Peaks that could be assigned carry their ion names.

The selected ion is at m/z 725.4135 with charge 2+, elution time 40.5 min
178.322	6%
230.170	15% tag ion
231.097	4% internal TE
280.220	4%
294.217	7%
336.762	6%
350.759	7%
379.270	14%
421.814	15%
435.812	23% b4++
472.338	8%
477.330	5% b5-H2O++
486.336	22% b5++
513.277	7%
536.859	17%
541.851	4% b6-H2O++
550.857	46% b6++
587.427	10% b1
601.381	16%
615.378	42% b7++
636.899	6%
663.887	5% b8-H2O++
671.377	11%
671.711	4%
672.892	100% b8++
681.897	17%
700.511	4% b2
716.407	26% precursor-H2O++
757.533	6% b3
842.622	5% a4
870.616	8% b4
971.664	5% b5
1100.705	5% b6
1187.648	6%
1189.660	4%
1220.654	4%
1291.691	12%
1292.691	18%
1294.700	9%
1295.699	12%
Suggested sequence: (tmt)-K(tmt)LGLTEEDS
Match probability: 99%
Mods: a TMT 6/10/11-plex tag on the N-terminus and a TMT 6/10/11-plex tag on K1; Precursor mass error: -0.3 ppm; Bonds covered: 8 of 8; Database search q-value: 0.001; Protein: Calsequestrin-1 (Casq1, O09165); Residues: 120-128; Order taken from the database: none

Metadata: Species: Mus musculus. Sample details: strain: C57BL/6J; material: quadriceps muscle; extract: TiO2 phosphopeptide enrichment (acetyl-lysine flow-through); sex: female; mixed groups: young, aged, aged + Corylin, pooled reference. Protease: trypsin. Instrument of acquisition: Orbitrap Fusion Lumos.